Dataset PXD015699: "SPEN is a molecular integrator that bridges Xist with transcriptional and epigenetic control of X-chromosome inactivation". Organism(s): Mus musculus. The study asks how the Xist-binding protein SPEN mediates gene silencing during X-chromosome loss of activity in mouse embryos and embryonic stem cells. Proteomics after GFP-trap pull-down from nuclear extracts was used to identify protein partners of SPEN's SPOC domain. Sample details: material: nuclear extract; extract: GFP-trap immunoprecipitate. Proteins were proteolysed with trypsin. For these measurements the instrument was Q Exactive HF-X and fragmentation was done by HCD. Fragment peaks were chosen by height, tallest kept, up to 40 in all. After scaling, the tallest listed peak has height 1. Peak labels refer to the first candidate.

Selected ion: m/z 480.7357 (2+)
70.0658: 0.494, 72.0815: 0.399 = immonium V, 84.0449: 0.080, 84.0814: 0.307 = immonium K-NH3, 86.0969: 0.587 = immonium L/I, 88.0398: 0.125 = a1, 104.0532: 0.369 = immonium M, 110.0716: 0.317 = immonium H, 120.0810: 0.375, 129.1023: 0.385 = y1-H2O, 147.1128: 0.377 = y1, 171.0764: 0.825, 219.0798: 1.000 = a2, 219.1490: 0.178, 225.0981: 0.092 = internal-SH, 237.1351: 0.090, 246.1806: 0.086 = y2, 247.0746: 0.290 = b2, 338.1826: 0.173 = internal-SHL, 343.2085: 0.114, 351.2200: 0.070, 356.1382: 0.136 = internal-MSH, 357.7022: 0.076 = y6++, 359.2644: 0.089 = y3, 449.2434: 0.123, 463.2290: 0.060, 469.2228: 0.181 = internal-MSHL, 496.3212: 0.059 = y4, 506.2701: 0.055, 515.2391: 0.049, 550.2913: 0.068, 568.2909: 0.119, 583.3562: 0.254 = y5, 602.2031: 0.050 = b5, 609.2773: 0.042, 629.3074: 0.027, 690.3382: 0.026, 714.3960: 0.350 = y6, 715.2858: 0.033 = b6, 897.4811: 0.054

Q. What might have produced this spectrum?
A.
1. DMMSHLVK (confidence 99%)